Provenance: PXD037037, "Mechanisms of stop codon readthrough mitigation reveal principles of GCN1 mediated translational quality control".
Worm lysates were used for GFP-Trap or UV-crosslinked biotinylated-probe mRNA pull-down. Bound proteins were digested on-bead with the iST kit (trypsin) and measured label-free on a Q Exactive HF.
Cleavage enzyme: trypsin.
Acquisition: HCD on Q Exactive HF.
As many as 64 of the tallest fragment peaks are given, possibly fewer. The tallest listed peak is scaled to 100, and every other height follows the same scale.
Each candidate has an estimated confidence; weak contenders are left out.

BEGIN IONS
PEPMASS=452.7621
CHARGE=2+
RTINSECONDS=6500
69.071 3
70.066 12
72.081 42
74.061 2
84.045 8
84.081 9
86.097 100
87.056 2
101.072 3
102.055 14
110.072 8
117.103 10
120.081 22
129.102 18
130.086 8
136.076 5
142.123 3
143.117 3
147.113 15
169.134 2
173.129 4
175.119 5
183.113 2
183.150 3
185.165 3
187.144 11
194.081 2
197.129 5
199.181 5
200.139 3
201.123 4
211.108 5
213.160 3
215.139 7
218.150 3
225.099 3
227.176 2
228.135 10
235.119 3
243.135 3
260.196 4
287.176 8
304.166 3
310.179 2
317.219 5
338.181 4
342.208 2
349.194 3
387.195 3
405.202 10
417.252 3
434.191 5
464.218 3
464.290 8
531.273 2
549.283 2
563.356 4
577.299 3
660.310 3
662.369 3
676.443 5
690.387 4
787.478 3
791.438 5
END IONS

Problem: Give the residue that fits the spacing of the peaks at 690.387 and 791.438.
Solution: Observed difference: 101.051. Matching residue: threonine (T). Residue mass: 101.048.

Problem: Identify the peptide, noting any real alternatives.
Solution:
- ITLLDMAK (confident, 99%)

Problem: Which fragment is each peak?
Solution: {"74.061": "immonium T", "84.081": "immonium K-NH3", "86.097": "immonium L/I", "129.102": "y1-H2O", "130.086": "y1-NH3", "147.113": "y1", "187.144": "a2", "197.129": "b2-H2O", "200.139": "y2-H2O", "201.123": "y2-NH3", "215.139": "b2", "218.150": "y2", "349.194": "y3", "464.218": "y4", "577.299": "y5", "690.387": "y6", "791.438": "y7"}

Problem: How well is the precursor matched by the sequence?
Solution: The calculated m/z is 452.7622, so the error is -0.3 ppm.